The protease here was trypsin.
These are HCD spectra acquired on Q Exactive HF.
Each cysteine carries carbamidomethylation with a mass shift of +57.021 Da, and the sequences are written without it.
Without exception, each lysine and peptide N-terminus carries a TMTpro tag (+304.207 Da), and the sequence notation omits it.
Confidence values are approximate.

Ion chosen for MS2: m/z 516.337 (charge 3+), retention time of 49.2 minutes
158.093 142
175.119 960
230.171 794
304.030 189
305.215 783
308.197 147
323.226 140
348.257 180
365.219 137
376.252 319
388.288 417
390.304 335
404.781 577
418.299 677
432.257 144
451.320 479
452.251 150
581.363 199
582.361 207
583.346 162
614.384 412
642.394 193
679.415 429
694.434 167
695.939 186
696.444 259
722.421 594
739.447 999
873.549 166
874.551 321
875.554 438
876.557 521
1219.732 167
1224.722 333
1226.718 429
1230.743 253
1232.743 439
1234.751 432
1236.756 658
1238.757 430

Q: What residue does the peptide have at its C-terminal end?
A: Arginine, written R.

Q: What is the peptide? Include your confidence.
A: AKPPLGSLR
Chance of being right: 0.99

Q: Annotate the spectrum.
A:
- y1-NH3, 158.093
- y1, 175.119
- cleaved tag, 305.215
- internal PPL, 308.197
- a1, 348.257
- internal PPLG, 365.219
- b1, 376.252
- b2++, 404.781
- y4, 432.257
- internal PPLGS, 452.251
- y6, 642.394
- y7-NH3, 722.421
- y7, 739.447

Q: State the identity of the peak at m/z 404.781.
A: The peak at m/z 404.781 is assigned to b2++, which represents the first 2 residues (AK), charge 2+.

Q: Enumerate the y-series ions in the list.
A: y1, y4, y6 and y7.

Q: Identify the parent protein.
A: Liver carboxylesterase B-1 (Q63010), residues 56 to 64 (other genes whose proteins hold it: 11).

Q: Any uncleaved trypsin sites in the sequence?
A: The peptide contains none.